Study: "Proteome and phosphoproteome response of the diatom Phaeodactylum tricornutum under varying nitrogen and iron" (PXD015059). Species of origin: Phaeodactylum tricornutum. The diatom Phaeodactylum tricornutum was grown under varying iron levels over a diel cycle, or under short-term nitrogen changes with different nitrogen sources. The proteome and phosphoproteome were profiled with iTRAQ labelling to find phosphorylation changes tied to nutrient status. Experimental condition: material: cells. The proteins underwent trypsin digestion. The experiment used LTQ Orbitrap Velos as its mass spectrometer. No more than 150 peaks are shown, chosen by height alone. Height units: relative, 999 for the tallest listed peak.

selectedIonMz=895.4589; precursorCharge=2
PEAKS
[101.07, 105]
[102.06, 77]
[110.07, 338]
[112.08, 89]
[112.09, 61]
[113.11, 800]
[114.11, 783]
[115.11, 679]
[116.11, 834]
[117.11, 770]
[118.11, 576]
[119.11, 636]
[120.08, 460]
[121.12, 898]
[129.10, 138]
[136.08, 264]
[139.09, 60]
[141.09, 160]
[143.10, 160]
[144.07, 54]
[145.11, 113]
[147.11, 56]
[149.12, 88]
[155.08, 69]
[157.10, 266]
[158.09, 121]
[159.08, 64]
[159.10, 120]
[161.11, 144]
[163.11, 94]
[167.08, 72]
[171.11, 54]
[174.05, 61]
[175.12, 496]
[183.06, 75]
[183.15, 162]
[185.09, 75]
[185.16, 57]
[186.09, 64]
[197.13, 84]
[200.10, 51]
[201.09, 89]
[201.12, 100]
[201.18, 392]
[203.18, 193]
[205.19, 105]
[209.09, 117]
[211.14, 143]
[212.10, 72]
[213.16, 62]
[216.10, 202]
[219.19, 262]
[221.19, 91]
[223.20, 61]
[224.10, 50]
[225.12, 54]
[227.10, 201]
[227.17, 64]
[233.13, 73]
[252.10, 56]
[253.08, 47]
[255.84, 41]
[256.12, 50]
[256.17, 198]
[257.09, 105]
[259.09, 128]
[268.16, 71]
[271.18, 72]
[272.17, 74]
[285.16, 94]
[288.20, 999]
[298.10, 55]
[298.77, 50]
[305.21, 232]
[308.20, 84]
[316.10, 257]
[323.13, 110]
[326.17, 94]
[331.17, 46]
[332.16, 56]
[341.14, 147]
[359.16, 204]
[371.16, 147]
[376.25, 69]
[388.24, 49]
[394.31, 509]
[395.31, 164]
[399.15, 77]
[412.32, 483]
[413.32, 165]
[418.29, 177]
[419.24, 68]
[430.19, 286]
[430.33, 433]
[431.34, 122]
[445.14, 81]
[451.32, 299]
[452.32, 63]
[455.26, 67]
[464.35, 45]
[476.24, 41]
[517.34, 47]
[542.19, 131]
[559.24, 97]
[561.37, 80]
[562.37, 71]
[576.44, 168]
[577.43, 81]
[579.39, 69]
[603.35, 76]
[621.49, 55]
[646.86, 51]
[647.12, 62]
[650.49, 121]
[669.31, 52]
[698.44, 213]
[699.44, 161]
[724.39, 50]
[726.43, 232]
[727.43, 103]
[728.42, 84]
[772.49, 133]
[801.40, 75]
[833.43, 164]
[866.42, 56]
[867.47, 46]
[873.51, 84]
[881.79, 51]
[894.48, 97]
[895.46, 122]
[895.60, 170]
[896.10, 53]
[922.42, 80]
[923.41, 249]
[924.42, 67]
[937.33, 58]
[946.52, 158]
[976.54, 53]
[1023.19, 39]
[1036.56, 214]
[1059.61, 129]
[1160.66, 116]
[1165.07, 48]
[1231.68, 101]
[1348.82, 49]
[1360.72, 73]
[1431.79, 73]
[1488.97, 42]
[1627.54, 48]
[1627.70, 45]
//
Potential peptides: {"[+42.0106]-TTNAEATLLTEISDLR": "99%"}
Mods: acetylation on the N-terminus
Calculated monoisotopic mass: 1788.9105 Da
Mass error: -4.1 ppm
Cleavages seen: 11 of 15
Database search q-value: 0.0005
Taxon: Phaeodactylum tricornutum
Fragment matches: y1 at 175.12; y2 at 288.20; y5 at 603.35; y7 at 833.43; y8 at 946.52; y9 at 1059.61; y10 at 1160.66; y11 at 1231.68; y12 at 1360.72; y13 at 1431.79; b1 at 144.07; b3 at 359.16; b4 at 430.19; b5 at 559.24; y1-17 at 158.09; y2-17 at 271.18; b2-18 at 227.10; b3-18 at 341.14; Imm-E at 102.06; Imm-R-17 at 112.09; reporter at 113.11; reporter at 114.11; reporter at 115.11; reporter at 116.11; reporter at 117.11; reporter at 118.11; reporter at 119.11; reporter at 121.12